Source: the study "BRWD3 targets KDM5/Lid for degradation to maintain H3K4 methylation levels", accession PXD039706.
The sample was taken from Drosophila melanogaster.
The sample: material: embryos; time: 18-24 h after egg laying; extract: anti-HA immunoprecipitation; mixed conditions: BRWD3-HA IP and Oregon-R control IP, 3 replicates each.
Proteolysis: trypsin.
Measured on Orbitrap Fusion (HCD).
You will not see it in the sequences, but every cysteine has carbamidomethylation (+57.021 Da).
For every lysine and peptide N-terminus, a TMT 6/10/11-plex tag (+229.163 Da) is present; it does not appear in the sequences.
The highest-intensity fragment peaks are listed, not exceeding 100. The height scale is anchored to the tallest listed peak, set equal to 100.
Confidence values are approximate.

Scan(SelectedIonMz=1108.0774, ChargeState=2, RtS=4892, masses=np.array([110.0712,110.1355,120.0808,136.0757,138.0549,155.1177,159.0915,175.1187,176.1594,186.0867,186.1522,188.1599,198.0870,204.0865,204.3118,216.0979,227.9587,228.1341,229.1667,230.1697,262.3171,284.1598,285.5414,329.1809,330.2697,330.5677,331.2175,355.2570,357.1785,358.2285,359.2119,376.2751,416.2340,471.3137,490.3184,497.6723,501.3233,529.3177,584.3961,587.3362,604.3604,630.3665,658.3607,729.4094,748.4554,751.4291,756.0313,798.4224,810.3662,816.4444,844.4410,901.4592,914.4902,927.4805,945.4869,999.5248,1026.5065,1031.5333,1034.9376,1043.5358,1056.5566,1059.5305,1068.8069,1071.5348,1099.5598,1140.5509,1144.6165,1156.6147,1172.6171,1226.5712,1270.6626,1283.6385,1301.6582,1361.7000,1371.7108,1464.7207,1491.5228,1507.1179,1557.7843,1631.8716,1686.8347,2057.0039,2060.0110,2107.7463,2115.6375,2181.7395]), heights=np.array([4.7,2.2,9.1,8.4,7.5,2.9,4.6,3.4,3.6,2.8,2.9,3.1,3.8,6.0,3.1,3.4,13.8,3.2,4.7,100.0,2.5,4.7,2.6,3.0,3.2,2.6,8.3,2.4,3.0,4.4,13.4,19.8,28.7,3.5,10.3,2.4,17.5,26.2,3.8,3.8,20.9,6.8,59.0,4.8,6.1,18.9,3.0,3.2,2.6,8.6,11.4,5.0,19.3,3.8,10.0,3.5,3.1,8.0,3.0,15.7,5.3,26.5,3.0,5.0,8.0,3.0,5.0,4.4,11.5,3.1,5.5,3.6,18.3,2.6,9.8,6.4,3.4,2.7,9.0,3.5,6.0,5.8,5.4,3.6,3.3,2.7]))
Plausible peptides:
1) EGIEWTNIEYFNNK (0.99)
Modifications: only the fixed ones | Theoretical neutral mass: 2214.1363 Da | Mass error: +1.8 ppm | Matched intensity: 76% | Cleavages seen: 13 of 13 | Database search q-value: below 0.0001 | Protein's organism: Drosophila melanogaster | Neutral mass: 2214.140 Da
Annotated peaks: 120.08 (Imm-F); 136.08 (Imm-Y); 159.09 (Imm-W); 198.09 (int(TN-H2O)); 216.10 (int(TN)); 228.13 (int(NI)); 230.17 (intact tag); 329.18 (int(TNI)); 331.22 (a1); 357.18 (int(NIE)); 359.21 (b1); 376.28 (y1); 416.23 (b2); 490.32 (y2); 501.32 (a3); 529.32 (b3); 587.34 (y3-NH3); 604.36 (y3); 630.37 (a4); 658.36 (b4); 751.43 (y4); 816.44 (a5); 844.44 (b5); 914.49 (y5); 927.48 (b6-H2O); 945.49 (b6); 1026.51 (y6-NH3); 1031.53 (a7); 1043.54 (y6); 1059.53 (b7); 1099.56 (precursor-NH3 2+); 1144.62 (a8); 1156.61 (y7); 1172.62 (b8); 1270.66 (y8); 1283.64 (b9-H2O); 1301.66 (b9); 1371.71 (y9); 1464.72 (b10); 1557.78 (y10); 1686.83 (y11)